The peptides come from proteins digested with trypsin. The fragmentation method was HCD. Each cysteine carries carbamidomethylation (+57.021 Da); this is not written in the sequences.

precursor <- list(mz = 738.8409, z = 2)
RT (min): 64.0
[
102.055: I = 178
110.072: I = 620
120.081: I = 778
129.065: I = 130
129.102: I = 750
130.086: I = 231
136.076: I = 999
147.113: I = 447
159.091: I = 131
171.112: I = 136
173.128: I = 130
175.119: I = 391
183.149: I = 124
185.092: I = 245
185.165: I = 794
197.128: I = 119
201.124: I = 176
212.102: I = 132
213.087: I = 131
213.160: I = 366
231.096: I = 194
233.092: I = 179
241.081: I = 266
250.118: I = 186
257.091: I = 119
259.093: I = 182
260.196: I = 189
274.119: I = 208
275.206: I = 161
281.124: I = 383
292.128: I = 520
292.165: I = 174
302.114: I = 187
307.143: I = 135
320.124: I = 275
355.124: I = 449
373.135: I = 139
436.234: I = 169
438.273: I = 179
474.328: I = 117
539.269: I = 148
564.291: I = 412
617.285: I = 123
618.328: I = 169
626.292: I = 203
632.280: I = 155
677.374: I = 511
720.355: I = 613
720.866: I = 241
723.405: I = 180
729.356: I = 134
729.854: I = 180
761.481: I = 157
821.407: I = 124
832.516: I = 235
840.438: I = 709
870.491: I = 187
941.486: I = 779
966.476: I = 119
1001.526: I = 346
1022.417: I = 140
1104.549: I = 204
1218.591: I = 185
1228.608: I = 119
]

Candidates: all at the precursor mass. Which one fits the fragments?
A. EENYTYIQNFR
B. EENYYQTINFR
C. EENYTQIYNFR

Candidate A, EENYTYIQNFR.

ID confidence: 0.99
Ion assignments:
a1 102.06
immonium F 120.08
immonium Y 136.08
y1 175.12
a2 231.10
b2-H2O 241.08
b2 259.09
b3-H2O 355.12
b3 373.14
y3 436.23
y4 564.29
y5 677.37
y6 840.44
y7 941.49
y8 1104.55
y9 1218.59